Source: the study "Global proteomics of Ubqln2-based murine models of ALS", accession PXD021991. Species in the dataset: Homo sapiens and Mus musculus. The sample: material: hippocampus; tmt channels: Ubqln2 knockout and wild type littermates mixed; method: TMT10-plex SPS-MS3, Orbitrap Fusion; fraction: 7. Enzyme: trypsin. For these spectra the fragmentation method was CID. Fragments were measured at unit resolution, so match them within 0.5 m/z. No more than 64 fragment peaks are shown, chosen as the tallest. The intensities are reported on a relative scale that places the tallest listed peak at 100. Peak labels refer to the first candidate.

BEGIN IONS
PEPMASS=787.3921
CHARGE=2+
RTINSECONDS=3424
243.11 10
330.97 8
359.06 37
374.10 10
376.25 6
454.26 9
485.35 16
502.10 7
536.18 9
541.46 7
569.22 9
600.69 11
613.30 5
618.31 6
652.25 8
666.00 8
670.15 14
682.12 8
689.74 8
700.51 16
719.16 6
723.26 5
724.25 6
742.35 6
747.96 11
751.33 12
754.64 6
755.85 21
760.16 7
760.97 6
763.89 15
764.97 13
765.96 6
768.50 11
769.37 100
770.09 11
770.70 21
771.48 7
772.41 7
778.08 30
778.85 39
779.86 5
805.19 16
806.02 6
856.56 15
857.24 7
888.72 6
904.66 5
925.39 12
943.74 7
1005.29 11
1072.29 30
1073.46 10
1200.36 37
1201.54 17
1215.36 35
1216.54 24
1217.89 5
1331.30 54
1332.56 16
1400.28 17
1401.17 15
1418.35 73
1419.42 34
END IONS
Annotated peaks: b5 (769.37) | b11 (1418.35) | b10 (1331.30) | b1 (359.06) | b9 (1200.36) | y11 (1215.36) | b11 isotope (1419.42) | precursor-H2O 2+ (778.08) | b8 (1072.29) | y11 isotope (1216.54) | b9 isotope (1201.54) | y7 (805.19) | b4 (670.15) | b5-H2O (751.33) | b7-H2O (925.39) | y9 (1005.29) | b8 isotope (1073.46) | y2 (243.11) | y3 (374.10) | b3 (569.22) | b4-H2O (652.25) | a1 (330.97) | y4 (502.10) | y7 isotope (806.02)
Potential peptides:
#1 [+229.1629]-EPITVSSEQMSH (prob. 99%)
Peptide ends: one end was not made by the enzyme